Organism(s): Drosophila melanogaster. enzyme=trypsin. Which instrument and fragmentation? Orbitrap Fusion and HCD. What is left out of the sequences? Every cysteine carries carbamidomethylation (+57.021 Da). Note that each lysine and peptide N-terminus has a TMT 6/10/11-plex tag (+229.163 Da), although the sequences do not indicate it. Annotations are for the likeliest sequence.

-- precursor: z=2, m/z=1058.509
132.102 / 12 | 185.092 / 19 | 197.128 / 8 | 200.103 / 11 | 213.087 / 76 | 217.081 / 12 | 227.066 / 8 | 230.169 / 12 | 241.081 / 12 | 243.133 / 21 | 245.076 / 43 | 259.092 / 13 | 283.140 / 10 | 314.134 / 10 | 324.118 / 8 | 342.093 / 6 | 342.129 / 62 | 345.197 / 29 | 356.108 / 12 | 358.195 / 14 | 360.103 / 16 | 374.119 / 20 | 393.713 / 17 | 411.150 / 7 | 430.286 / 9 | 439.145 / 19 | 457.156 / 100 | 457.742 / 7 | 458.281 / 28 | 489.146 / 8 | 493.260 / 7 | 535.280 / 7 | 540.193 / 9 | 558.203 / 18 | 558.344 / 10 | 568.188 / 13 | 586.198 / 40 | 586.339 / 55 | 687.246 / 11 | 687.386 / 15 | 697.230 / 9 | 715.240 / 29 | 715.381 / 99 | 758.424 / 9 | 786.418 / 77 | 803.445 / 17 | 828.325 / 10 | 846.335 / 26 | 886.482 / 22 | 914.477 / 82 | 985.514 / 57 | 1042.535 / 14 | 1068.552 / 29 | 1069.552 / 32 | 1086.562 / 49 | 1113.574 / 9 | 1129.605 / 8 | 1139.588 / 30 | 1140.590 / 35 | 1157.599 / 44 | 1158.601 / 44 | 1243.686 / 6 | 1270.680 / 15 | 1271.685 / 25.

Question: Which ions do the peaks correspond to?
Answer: 132.102 y1, 185.092 PD-CO internal, 200.103 AQ internal, 213.087 PD internal, 217.081 DE-CO internal, 227.066 DE-H2O internal, 230.169 tag ion, 241.081 EE-H2O internal, 243.133 y2-H2O, 245.076 DE internal, 259.092 EE internal, 324.118 PDE-H2O internal, 342.093 DED-H2O internal, 342.129 PDE internal, 345.197 b1, 356.108 EDE-H2O internal, 360.103 DED internal, 374.119 EDE internal, 430.286 a2, 457.156 PDED internal, 458.281 b2, 489.146 DEDE internal, 558.344 a3, 586.198 PDEDE internal, 586.339 b3, 687.386 a4, 715.240 PDEDEE internal, 715.381 b4, 758.424 a5, 786.418 b5, 828.325 y7-H2O, 846.335 y7, 886.482 a6, 914.477 b6, 985.514 b7, 1068.552 b8-H2O, 1069.552 b8-H2O 13C, 1086.562 b8, 1129.605 a9, 1139.588 b9-H2O, 1140.590 b9-H2O 13C, 1157.599 b9, 1158.601 b9 13C, 1270.680 b10

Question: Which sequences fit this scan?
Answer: DLQEAQATALPDEDEEL
Chance of being right: 99%

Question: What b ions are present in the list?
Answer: b1, b2, b3, b4, b5, b6, b7, b8, b9 and b10.

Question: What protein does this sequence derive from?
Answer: GTP-binding nuclear protein Ran (Ran, Q9VZ23), residues 200 to 216.

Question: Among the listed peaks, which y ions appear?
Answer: y1 and y7.

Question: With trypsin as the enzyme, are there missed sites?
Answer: There are none.